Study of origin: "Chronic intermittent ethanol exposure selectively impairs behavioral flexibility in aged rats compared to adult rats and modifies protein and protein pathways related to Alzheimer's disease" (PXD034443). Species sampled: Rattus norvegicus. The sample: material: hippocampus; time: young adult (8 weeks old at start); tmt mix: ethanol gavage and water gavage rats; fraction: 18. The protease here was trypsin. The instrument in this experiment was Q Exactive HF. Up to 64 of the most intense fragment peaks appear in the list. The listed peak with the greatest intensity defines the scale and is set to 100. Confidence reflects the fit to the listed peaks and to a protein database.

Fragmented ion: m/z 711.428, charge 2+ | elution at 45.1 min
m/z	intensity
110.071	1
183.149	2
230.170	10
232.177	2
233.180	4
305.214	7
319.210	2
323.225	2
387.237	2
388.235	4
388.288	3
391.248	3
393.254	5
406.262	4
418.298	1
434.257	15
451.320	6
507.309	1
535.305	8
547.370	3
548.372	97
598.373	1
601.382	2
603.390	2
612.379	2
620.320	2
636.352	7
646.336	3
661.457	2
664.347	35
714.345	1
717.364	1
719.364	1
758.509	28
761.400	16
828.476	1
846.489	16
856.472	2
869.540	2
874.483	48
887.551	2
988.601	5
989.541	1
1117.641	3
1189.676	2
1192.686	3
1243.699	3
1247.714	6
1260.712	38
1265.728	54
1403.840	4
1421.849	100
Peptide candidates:
  (+304.21)-ETEPIPK(+304.21) [high, 99%]
PTMs: a TMTpro tag on the N-terminus and a TMTpro tag on K7
Bonds covered: 6 of 6
Measured neutral mass: 1420.841 Da
Residues whose order the peaks leave open: none
Annotation: 451.32 (y1), 548.37 (y2), 661.46 (y3), 758.51 (y4), 887.55 (y5), 988.60 (y6), 434.26 (b1), 535.31 (b2), 664.35 (b3), 761.40 (b4), 874.48 (b5), 869.54 (y5-H2O), 646.34 (b3-H2O), 856.47 (b5-H2O), 406.26 (a1), 507.31 (a2), 636.35 (a3), 846.49 (a5), 1421.85 (parent), 305.21 (whole tag)